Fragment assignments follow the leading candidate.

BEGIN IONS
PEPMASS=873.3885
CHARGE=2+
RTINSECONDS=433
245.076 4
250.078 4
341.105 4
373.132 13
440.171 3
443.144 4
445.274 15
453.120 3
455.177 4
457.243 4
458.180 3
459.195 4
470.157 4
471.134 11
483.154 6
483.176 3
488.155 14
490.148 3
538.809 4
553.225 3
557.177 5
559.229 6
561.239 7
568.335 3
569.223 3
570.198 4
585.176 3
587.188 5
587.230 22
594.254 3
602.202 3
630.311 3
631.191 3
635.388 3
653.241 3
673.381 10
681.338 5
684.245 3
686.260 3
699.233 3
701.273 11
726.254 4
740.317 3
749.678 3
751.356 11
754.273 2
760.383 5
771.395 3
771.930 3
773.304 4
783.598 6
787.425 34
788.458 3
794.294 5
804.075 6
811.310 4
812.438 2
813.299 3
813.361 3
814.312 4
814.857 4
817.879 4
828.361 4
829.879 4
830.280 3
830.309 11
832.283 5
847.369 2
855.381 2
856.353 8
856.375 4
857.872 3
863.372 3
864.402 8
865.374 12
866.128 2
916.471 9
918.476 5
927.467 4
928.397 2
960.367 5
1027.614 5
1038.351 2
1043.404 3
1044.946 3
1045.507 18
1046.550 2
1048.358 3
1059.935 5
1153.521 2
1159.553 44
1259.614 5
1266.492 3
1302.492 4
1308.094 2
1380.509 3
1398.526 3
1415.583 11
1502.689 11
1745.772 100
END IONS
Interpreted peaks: 445.27 is y4 | 673.38 is y6 +DI | 787.43 is y7 +N | 916.47 is y8 +E | 1045.51 is y9 +E | 1159.55 is y10 +N | 1502.69 is y13 +EDV | 373.13 is b3 +NEE | 488.16 is b4 +D | 587.23 is b5 +V | 701.27 is b6 +N | 830.31 is b7 +E | 471.13 is b4-NH3 | 569.22 is b5-H2O | 570.20 is b5-NH3 | 684.25 is b6-NH3 | 1398.53 is b12-NH3 | 559.23 is a5 | 1745.77 is parent
Potential peptides:
1. NEEDVNEENDINIAK, 99%
Molecular formula: C70H112N20O32
Calculated mass: 1744.7752 Da
Intensity explained: 51%
Bond coverage: 9 of 14
Protein: AP2 domain transcription factor, putative (PBANKA_0909600, A0A509APM3)
Protein positions: 723-737
Neutral mass: 1744.762 Da
Stretches of unproven order: N1-E2, D10-I11, N12-K15

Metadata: Protease: trypsin.